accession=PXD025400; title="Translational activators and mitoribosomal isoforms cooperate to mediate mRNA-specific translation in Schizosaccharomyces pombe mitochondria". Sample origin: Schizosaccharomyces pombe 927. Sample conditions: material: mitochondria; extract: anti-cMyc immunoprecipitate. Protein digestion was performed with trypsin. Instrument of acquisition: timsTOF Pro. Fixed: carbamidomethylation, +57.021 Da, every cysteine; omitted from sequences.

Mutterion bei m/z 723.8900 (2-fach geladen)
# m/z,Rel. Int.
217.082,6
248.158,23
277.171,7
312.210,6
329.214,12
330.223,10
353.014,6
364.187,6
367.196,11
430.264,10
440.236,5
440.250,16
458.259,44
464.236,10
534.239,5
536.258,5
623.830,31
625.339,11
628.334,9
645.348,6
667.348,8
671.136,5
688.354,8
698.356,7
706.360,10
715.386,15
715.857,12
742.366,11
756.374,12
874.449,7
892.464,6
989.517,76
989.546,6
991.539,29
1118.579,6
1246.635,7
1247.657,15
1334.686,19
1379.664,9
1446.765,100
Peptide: LSKEPSVELTDTK
ID confidence: 0.99
Alternatives: nothing close
Modified residues: none; Elemental formula: C62H107N15O24; Monoisotopic mass: 1445.7613 Da; Mass error: +2.8 ppm; Bonds covered: 8 of 12; From protein: Dolichyl-phosphate-mannose--protein mannosyltransferase 4 (ogm4, O42933); Residues: 15-27; Precursor neutral mass: 1445.765 Da
What each peak is: internal TD = 217.082; y2 = 248.158; b3 = 329.214; a4 = 430.264; b4-18 = 440.250; b4 = 458.259; y4 = 464.236; y11^2 = 623.830; y12^2 = 667.348; y6-18 = 688.354; y6 = 706.360; p-17^2 = 715.386; y8-18 = 874.449; y8 = 892.464; y9 = 989.517; y11 = 1246.635; p = 1446.765